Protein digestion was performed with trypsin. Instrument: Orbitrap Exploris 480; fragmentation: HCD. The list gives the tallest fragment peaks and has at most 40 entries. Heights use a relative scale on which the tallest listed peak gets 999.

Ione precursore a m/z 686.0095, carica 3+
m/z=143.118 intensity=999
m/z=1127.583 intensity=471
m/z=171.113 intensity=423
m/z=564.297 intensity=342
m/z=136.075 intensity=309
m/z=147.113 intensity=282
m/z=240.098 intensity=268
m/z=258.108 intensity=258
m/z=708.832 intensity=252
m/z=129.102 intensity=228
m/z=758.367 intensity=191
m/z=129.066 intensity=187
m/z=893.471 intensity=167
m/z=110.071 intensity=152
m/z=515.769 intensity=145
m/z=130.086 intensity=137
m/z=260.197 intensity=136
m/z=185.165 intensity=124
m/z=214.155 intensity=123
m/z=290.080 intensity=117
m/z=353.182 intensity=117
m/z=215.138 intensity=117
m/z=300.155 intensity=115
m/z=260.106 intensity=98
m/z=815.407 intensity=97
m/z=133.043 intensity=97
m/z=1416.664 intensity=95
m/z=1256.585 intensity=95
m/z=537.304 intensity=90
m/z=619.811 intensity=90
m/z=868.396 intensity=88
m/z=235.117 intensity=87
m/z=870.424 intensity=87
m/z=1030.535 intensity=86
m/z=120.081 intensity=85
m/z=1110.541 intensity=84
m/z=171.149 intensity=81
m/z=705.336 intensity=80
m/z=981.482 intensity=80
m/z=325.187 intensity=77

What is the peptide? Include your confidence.
GLEQIVC(cam)EPHNEINYLK (very high)

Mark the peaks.
- 110.07: Imm-H
- 129.10: y1-H2O+
- 130.09: y1-NH3+
- 133.04: Imm-C(cam)
- 136.08: Imm-Y
- 143.12: a2+
- 147.11: y1+
- 171.11: b2+
- 235.12: internal-PH
- 240.10: internal-EQ-H2O
- 258.11: internal-EQ
- 260.11: internal-VC(cam)
- 260.20: y2+
- 290.08: internal-C(cam)E
- 300.16: b3+
- 515.77: y8++
- 537.30: y4+
- 564.30: y9++
- 619.81: y10-H2O++
- 708.83: y11++
- 758.37: y12++
- 870.42: y14-NH3++
- 893.47: y7+
- 1030.54: y8+
- 1127.58: y9+
- 1416.66: y11+

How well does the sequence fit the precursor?
Calculation gives m/z 686.0105, hence an error of -1.4 ppm.

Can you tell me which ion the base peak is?
The m/z 143.118 peak is a2+, meaning the first 2 residues (GL), charge 1+, minus CO.